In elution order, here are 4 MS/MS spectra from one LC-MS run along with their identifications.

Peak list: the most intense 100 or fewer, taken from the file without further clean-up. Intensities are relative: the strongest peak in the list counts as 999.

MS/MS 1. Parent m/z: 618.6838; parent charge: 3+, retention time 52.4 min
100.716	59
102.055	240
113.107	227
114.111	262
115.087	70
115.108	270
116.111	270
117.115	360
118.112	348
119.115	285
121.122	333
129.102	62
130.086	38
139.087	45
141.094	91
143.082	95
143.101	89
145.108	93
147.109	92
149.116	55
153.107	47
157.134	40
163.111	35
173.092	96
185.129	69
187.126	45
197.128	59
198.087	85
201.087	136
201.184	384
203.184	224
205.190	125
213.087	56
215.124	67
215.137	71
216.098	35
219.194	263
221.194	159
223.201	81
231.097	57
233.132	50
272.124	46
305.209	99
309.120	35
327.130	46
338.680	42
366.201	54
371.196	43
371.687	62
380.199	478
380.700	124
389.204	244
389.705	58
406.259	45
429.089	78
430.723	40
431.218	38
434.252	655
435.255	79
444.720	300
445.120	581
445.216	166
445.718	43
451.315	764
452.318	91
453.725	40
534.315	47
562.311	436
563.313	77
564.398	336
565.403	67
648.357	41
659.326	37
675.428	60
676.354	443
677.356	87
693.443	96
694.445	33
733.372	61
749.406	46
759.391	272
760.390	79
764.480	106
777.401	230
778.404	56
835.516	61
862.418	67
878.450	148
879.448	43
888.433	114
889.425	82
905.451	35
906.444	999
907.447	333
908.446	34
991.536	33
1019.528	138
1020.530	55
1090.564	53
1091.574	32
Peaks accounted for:
451.32  y1 +K(itraq8)
564.40  y2 +L
693.44  y3 +E
764.48  y4 +A
835.52  y5 +A
434.25  b1 +(itraq8)-E
562.31  b2 +Q
676.35  b3 +N
777.40  b4 +T
906.44  b5 +E
1019.53  b6 +L
1090.56  b7 +A
675.43  y3-H2O
659.33  b3-NH3
759.39  b4-H2O
888.43  b5-H2O
889.43  b5-NH3
406.26  a1
534.32  a2
648.36  a3
749.41  a4
878.45  a5
991.54  a6
115.09  int. AA-CO
143.08  int. AA
157.13  int. LA-CO
173.09  int. AE-CO
185.13  int. LA
198.09  int. NT-H2O
201.09  int. AE
213.09  int. TE-H2O
216.10  int. NT
231.10  int. TE
272.12  int. AAE
102.06  imm(E)
305.21  intact tag
113.11  tag reporter
114.11  tag reporter
115.11  tag reporter
116.11  tag reporter
117.12  tag reporter
118.11  tag reporter
119.12  tag reporter
121.12  tag reporter
435.26  b1 M+1
452.32  y1 M+1
563.31  b2 M+1
565.40  y2 M+1
677.36  b3 M+1
694.45  y3 M+1
760.39  b4-H2O M+1
778.40  b4 M+1
879.45  a5 M+1
907.45  b5 M+1
908.45  b5 M+2
1020.53  b6 M+1
1091.57  b7 M+1
Best hit: (itraq8)-EQNTELAAELK(itraq8) (prob. 99%)
Chemical formula: C66[13C]14H136N20[15N]2O27 | Protein: GRIP1-associated protein 1 (Gripap1, Q9JHZ4) | Observed mass: 1853.030 Da | Stretches of unproven order: none

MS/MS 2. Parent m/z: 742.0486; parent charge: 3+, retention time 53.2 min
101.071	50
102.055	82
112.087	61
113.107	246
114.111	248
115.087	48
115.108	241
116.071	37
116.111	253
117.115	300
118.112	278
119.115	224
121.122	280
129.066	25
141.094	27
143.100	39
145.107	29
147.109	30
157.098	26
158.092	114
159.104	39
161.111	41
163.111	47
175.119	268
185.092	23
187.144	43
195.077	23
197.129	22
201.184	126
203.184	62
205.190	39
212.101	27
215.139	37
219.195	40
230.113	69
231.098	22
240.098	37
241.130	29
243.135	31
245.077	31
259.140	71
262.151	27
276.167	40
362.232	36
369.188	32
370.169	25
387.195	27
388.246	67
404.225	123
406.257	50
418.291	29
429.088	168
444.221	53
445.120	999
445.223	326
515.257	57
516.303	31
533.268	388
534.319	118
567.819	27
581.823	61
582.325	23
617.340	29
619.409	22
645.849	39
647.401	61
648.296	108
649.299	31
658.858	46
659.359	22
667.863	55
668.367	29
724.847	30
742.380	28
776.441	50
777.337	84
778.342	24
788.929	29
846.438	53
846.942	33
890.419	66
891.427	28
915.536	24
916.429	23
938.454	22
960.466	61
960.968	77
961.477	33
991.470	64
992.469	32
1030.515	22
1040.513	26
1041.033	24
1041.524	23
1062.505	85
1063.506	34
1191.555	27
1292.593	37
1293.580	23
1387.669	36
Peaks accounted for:
175.12  y1 +R
276.17  y2 +T
404.23  y3 +Q
533.27  y4 +E
648.30  y5 +D
777.34  y6 +E
890.42  y7 +L
991.47  y8 +T
1062.51  y9 +A
1191.56  y10 +E
1292.59  y11 +T
724.85  y12²⁺ +R
406.26  b1 +(itraq8)-T
534.32  b2 +Q
647.40  b3 +L
776.44  b4 +E
581.82  b7²⁺ +RTE
617.34  b8²⁺ +A
667.86  b9²⁺ +T
788.93  b11²⁺ +LE
846.44  b12²⁺ +D
158.09  y1-NH3
259.14  y2-NH3
387.20  y3-NH3
515.26  y4-H2O
516.30  b2-H2O
658.86  b9-H2O²⁺
619.41  a3
101.07  imm(Q)
102.06  imm(E)
112.09  imm(R-NH3)
113.11  tag reporter
114.11  tag reporter
115.11  tag reporter
116.11  tag reporter
117.12  tag reporter
118.11  tag reporter
119.12  tag reporter
121.12  tag reporter
582.33  b7²⁺ M+1
649.30  y5 M+1
659.36  b9-H2O²⁺ M+1
668.37  b9²⁺ M+1
778.34  y6 M+1
846.94  b12²⁺ M+1
891.43  y7 M+1
992.47  y8 M+1
1063.51  y9 M+1
1293.58  y11 M+1
Best hit: (itraq8)-TQLERTEATLEDEQTR (prob. 99%)
Chemical formula: C84[13C]7H154N27[15N]O36 | Protein: Ribosome-binding protein 1 (Rrbp1, F1M853) | Observed mass: 2223.124 Da | Stretches of unproven order: none

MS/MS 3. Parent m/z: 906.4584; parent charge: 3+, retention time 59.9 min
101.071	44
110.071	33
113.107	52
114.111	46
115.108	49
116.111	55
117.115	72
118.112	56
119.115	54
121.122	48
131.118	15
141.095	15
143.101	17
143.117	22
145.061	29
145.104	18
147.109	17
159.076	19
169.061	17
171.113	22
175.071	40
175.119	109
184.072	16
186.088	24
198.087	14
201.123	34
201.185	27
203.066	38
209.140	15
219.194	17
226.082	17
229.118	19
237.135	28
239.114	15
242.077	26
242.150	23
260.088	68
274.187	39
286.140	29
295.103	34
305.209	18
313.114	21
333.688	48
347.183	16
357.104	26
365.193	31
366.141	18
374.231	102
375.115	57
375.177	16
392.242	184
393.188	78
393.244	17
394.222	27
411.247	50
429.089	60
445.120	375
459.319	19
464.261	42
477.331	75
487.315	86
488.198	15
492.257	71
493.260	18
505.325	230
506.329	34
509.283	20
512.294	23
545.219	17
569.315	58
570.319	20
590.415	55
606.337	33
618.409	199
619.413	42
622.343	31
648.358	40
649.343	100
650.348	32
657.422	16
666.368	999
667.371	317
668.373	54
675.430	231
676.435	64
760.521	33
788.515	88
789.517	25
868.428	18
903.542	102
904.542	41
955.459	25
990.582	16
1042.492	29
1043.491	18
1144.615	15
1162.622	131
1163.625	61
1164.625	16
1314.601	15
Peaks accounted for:
175.12  y1 +R
274.19  y2 +V
411.25  y3 +H
512.29  y4 +T
569.32  y5 +G
666.37  y6 +P
333.69  y6²⁺
868.43  y8 +SD
955.46  y9 +S
1042.49  y10 +S
1314.60  y14
392.24  b1 +(itraq8)-S
505.33  b2 +L
618.41  b3 +L
675.43  b4 +G
788.52  b5 +L
903.54  b6 +D
990.58  b7 +S
1162.62  b9 +GD
394.22  y3-NH3
648.36  y6-H2O
649.34  y6-NH3
487.32  b2-H2O
657.42  b4-H2O
1144.62  b9-H2O
477.33  a2
590.42  a3
760.52  a5
143.12  int. LG-CO
145.06  int. SG
159.08  int. SA
171.11  int. LG
175.07  int. SS
186.09  int. QG
201.12  int. LD-CO
203.07  int. DS
209.14  int. HV-CO
229.12  int. LD
237.14  int. HV
239.11  int. TH
242.08  int. DSG-H2O
242.15  int. LQ
260.09  int. DSG
286.14  int. GLD
375.12  int. DSGD
393.19  int. PGTH
492.26  int. PGTHV
101.07  imm(Q)
110.07  imm(H)
305.21  intact tag
113.11  tag reporter
114.11  tag reporter
115.11  tag reporter
116.11  tag reporter
117.12  tag reporter
118.11  tag reporter
119.12  tag reporter
121.12  tag reporter
393.24  b1 M+1
493.26  int. PGTHV M+1
506.33  b2 M+1
570.32  y5 M+1
619.41  b3 M+1
650.35  y6-NH3 M+1
667.37  y6 M+1
668.37  y6 M+2
676.44  b4 M+1
789.52  b5 M+1
904.54  b6 M+1
1043.49  y10 M+1
1163.63  b9 M+1
1164.63  b9 M+2
Best hit: (itraq8)-SLLGLDSGDLQGGSASSSDPGTHVR (prob. 99%)
Chemical formula: C105[13C]7H185N34[15N]O43 | Protein: Tuberin (Tsc2, P49816) | Observed mass: 2716.353 Da | Stretches of unproven order: G8-D9, L10-Q11, G12-A15, S18-D19

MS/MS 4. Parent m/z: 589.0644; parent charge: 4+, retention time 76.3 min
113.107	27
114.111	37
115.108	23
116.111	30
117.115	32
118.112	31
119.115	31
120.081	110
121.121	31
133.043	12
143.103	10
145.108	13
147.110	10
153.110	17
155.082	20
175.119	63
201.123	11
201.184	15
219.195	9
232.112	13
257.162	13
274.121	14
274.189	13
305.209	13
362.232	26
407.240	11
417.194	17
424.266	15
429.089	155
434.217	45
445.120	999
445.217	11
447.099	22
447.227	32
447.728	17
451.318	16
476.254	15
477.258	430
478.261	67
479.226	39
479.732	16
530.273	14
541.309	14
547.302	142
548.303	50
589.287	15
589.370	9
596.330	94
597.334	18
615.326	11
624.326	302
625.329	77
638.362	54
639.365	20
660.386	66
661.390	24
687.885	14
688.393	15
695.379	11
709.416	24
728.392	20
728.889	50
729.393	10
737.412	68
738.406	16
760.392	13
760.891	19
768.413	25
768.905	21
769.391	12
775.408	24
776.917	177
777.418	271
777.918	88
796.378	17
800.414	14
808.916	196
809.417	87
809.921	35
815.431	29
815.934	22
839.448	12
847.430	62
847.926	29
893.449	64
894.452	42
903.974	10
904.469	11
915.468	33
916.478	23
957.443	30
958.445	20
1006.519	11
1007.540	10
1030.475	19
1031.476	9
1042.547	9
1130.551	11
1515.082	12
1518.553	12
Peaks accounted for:
175.12  y1 +R
274.19  y2 +V
434.22  y3 +C(cam)
547.30  y4 +L
660.39  y5 +I
775.41  y6 +D
760.39  y13²⁺
808.92  y14²⁺ +P
362.23  b1 +(itraq8)-G
477.26  b2 +D
624.33  b3 +F
737.41  b4 +I
687.89  b10²⁺
847.43  b13²⁺ +GM(ox)D
903.97  b14²⁺ +I
257.16  y2-NH3
417.19  y3-NH3
530.27  y4-NH3
915.47  y8-CH4SO
728.39  y13-CH4SO²⁺
776.92  y14-CH4SO²⁺
800.41  y14-NH3²⁺
596.33  a3
709.42  a4
155.08  int. PG
274.12  int. LC(cam)
424.27  int. PGLR
638.36  int. PGLRVD
133.04  imm(C(cam))
305.21  intact tag
113.11  tag reporter
114.11  tag reporter
115.11  tag reporter
116.11  tag reporter
117.12  tag reporter
118.11  tag reporter
119.12  tag reporter
121.12  tag reporter
478.26  b2 M+1
548.30  y4 M+1
597.33  a3 M+1
625.33  b3 M+1
639.37  int. PGLRVD M+1
661.39  y5 M+1
688.39  b10²⁺ M+1
738.41  b4 M+1
760.89  y13²⁺ M+1
777.42  y14-CH4SO²⁺ M+1
777.92  y14-CH4SO²⁺ M+2
809.42  y14²⁺ M+1
809.92  y14²⁺ M+2
847.93  b13²⁺ M+1
904.47  b14²⁺ M+1
916.48  y8-CH4SO M+1
Best hit: (itraq8)-GDFIPGLRVDGM(ox)DILC(cam)VR (prob. 99%)
Chemical formula: C95[13C]7H169N28[15N]O30S2 | Observed mass: 2352.228 Da | Stretches of unproven order: G6-D10, G11-M12

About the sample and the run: The sample originates from Rattus rattus. Sample details: material: INS-1E insulinoma cells; strain: INS-1E. enzyme=trypsin. Peptides were fragmented with HCD and the spectra were recorded on LTQ Orbitrap Velos.